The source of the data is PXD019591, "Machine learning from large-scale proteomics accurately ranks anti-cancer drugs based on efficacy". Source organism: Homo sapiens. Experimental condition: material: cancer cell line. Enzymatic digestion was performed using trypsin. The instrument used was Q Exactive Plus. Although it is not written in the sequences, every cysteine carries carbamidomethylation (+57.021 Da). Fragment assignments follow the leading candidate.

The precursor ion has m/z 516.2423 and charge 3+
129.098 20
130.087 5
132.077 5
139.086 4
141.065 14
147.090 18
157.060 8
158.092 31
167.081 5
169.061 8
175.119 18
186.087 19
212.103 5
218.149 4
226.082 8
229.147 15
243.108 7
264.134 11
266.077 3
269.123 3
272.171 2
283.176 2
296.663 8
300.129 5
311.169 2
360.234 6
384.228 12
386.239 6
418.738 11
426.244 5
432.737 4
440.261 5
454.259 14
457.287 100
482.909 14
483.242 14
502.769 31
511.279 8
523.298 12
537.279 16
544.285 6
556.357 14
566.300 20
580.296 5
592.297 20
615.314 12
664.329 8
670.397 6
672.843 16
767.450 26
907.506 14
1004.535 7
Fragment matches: 175.119 -> y1 +R, 360.234 -> y3 +GK, 457.287 -> y4 +P, 229.147 -> y4^2, 556.357 -> y5 +V, 670.397 -> y6 +N, 767.450 -> y7 +P, 384.228 -> y7^2, 186.087 -> b2 +NA, 300.129 -> b3 +N, 440.261 -> y4-NH3, 418.738 -> y8-H3PO4^2, 907.506 -> y9-H3PO4, 454.259 -> y9-H3PO4^2, 511.279 -> y10-H3PO4^2, 169.061 -> b2-NH3, 158.092 -> a2, 212.103 -> int PN, 243.108 -> int NQ, 283.176 -> int PGK, 311.169 -> int PNV
Sequence: NANQNAS(+79.97)PNVPGKR
Confidence in the match: secure, 99%
Modified residues: phosphorylation on S7
Bond coverage: 8 of 13
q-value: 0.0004
Protein: MAX gene-associated protein (MGA, Q8IWI9)
Position in protein: 601-614
Organism: Homo sapiens
Specificity: one end was not made by the enzyme
Order not shown by the fragments: N1-A2, Q4-S7, G12-K13